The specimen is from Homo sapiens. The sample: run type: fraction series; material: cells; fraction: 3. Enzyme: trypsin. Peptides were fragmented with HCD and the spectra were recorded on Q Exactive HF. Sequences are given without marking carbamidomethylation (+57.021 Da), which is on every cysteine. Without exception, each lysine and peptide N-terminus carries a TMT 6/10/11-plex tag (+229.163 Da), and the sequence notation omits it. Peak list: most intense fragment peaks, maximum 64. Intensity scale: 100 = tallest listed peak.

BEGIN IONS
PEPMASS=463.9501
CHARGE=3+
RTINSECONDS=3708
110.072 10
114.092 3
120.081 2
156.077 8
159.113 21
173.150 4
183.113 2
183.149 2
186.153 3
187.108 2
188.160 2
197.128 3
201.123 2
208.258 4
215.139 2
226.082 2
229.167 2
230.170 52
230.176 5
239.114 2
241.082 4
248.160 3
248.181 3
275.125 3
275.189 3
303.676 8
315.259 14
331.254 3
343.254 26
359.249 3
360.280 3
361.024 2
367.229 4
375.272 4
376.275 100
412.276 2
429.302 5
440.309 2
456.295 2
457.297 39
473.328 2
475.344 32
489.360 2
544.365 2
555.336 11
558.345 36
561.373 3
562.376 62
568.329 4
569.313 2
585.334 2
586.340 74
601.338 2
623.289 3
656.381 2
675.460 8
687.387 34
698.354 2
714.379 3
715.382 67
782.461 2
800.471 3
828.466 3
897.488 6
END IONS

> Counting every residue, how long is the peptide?
A total of 8 residues.

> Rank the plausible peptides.
INEEISVK
Confidence: 99%
Alternative assignments: nothing close

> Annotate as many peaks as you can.
int(SV-CO)	159.113
int(IS-H2O)	183.113
int(SV)	187.108
int(IS)	201.123
intact tag	230.170
a_1	315.259
b_1	343.254
y_1-NH3	359.249
y_1	376.275
a_2	429.302
b_2	457.297
y_2	475.344
y_3-H2O	544.365
a_3	558.345
y_3	562.376
b_3-H2O	568.329
b_3-NH3	569.313
b_3	586.340
y_4	675.460
a_4	687.387
b_4-NH3	698.354
b_4	715.382
a_5	800.471
b_5	828.466
b_6-H2O	897.488